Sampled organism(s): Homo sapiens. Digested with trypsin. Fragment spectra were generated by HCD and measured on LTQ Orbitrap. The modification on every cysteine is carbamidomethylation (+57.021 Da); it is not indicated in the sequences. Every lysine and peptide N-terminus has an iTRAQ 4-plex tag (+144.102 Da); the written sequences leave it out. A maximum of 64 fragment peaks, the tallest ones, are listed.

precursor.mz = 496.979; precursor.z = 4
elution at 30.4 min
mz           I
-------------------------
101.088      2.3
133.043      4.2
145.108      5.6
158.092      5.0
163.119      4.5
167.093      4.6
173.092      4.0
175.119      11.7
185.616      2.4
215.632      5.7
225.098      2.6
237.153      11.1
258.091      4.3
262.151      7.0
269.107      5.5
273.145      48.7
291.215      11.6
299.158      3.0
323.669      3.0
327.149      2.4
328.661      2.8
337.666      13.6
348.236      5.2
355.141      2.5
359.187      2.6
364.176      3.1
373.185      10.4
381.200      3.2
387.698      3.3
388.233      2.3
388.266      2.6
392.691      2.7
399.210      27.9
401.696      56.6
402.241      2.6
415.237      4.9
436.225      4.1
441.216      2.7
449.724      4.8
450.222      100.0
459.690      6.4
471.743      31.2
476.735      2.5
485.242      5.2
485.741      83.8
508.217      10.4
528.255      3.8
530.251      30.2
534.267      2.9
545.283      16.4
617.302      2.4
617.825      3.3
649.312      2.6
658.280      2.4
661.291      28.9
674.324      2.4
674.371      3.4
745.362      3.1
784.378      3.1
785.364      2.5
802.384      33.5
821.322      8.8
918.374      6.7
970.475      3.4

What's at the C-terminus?
Arginine [R].

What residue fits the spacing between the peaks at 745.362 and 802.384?
Gap 57.022: glycine (G), residue mass 57.021.

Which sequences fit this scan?
ERDEAGPAPPCMMHSR (prob. 99%)

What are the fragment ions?
ion	m/z
C(cam) immonium	133.043
intact tag	145.108
y1-NH3	158.092
y1	175.119
b2++	215.632
internal HS	225.098
internal PC	258.091
y2	262.151
internal MH	269.107
b3++	273.145
b4-H2O++	328.661
b4++	337.666
b5-H2O++	364.176
b5++	373.185
y3-H2O	381.200
b6-H2O++	392.691
y3	399.210
b6++	401.696
b7-H2O++	441.216
b7++	450.222
y7++	459.690
b8-H2O++	476.735
b8++	485.741
y8++	508.217
b3-NH3	528.255
y4	530.251
b9++	534.267
b3	545.283
y5	661.291
b4	674.324
b5	745.362
b6-H2O	784.378
b6-NH3	785.364
b6	802.384
y6	821.322
y7	918.374
b8	970.475

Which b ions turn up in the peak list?
b2, b3, b4, b5, b6, b7, b8 and b9.

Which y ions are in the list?
y1, y2, y3, y4, y5, y6, y7 and y8.